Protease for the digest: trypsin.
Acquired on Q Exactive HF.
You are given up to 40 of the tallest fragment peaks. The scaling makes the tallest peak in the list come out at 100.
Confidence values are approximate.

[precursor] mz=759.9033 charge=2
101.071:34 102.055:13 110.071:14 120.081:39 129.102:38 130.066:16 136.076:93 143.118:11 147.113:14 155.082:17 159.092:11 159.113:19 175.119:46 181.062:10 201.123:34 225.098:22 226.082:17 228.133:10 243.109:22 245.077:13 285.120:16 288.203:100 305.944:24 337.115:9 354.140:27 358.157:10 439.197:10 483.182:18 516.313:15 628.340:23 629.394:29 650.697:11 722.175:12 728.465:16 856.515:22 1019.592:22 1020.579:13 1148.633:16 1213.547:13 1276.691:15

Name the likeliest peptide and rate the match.
QNQEYQVLLDIR (almost certain)

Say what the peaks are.
288.203: y2 | 136.076: immonium Y | 175.119: y1 | 101.071: a1 | 629.394: y5 | 354.140: b3-17 | 1019.592: y8 | 225.098: b2-18 | 243.109: b2 | 483.182: b4-17 | 226.082: b2-17 | 1148.633: y9 | 728.465: y6 | 1276.691: y10 | 516.313: y4 | 102.055: immonium E | 228.133: internal-QV

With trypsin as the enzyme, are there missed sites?
The peptide contains none.

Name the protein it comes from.
Keratin, type I cuticular Ha3-I (Krt33a, Q8K0Y2), residues 335 to 346.

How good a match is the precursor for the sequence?
The m/z should be 759.8992 in theory, so the error is +5.4 ppm.

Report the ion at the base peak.
m/z 288.203 = y2; the last 2 residues (IR), charge 1+.